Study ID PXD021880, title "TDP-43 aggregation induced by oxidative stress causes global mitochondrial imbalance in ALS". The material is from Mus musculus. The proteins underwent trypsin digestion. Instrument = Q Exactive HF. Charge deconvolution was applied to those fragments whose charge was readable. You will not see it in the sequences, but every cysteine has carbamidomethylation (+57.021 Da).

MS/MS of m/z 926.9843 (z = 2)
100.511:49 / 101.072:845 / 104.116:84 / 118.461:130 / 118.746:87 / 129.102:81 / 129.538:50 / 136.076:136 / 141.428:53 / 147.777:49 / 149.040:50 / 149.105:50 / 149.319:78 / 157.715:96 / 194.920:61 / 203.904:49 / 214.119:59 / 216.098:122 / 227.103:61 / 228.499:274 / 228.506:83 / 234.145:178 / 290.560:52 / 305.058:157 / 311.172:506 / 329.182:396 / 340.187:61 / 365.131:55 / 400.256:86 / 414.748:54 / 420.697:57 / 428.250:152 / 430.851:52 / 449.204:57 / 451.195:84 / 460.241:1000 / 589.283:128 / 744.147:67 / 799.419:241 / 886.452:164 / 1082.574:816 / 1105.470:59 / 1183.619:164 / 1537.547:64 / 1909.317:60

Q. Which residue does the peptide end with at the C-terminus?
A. Lysine (K)

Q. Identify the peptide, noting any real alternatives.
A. LSQVNGATPVSPIEPESK
Confidence: 0.99
Runners-up: none in contention

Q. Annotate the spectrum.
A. 460.241 = y4+, 101.072 = immonium Q, 1082.574 = y10+, 311.172 = b3-H2O+, 329.182 = b3+, 799.419 = y7+, 234.145 = y2+, 886.452 = y8+, 1183.619 = y11+, 428.250 = b4+, 589.283 = y5+, 216.098 = internal SQ, 400.256 = a4+, 129.102 = y1-H2O+, 227.103 = internal EP, 340.187 = internal PIE, 214.119 = internal VN

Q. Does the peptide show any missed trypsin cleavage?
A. None were missed.

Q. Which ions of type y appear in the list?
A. y2, y4, y5, y7, y8, y10 and y11.